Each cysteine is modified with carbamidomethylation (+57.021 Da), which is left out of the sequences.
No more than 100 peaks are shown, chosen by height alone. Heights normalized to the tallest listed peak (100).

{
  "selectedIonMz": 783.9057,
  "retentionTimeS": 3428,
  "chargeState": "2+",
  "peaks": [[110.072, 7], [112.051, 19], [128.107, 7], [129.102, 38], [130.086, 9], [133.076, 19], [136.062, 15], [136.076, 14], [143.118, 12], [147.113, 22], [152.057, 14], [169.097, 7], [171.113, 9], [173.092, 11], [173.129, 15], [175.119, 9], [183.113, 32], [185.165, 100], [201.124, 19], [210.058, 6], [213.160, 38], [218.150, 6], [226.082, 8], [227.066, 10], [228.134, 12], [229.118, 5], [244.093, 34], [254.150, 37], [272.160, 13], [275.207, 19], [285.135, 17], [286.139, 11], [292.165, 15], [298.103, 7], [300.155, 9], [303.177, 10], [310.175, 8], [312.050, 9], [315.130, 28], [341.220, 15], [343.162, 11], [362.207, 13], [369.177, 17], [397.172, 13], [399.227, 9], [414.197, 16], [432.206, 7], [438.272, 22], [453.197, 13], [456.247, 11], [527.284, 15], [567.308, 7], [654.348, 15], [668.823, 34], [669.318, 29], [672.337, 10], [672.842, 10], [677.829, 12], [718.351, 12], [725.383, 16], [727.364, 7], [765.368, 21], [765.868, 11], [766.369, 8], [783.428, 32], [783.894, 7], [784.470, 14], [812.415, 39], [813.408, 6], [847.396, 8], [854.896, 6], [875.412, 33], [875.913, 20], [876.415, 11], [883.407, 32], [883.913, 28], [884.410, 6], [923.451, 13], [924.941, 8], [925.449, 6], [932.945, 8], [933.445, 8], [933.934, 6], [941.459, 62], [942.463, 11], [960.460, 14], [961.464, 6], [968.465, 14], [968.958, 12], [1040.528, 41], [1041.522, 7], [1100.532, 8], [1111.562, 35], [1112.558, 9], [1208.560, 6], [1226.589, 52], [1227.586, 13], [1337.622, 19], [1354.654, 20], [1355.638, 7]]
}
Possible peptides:
* LVQDAVESASEYKK - firm, 99%
PTMs: none
Chemical formula: C68H111N17O25
Calculated mass: 1565.7937 Da
Error: +2.0 ppm
Intensity explained: 56%
Species: Caenorhabditis elegans
Observed mass: 1565.797 Da
Order not fixed by the main ion series: none
What each peak is:
129.102 → y_1-H2O
130.086 → y_1-NH3
136.076 → immonium Y
143.118 → int. AV-CO
147.113 → y_1
171.113 → int. AV
185.165 → a_2
201.124 → int. VE-CO
213.160 → b_2
228.134 → int. VQ
229.118 → int. VE
244.093 → int. QD
275.207 → y_2
286.139 → int. DAV
292.165 → int. YK
300.155 → int. AVE
315.130 → int. QDA
341.220 → b_3
343.162 → int. VQD
414.197 → int. VQDA
438.272 → y_3
456.247 → b_4
527.284 → b_5
567.308 → y_4
654.348 → y_5
668.823 → y_12-H2O^2
669.318 → y_12-H2O^2 iso1
677.829 → y_12^2
718.351 → y_13-H2O^2
725.383 → y_6
727.364 → y_13^2
812.415 → y_7
923.451 → y_8-H2O
941.459 → y_8
942.463 → y_8 iso1
1040.528 → y_9
1041.522 → y_9 iso1
1111.562 → y_10
1112.558 → y_10 iso1
1226.589 → y_11
1227.586 → y_11 iso1
1337.622 → y_12-NH3
1354.654 → y_12

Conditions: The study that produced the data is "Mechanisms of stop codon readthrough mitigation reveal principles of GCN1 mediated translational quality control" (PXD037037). The study's record names Caenorhabditis elegans and Homo sapiens. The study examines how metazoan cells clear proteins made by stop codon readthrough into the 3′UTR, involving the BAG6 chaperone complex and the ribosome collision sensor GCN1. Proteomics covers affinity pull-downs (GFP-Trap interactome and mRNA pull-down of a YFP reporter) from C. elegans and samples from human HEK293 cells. Digestion was done with trypsin. Instrument used: Q Exactive HF. Fragmentation used: HCD.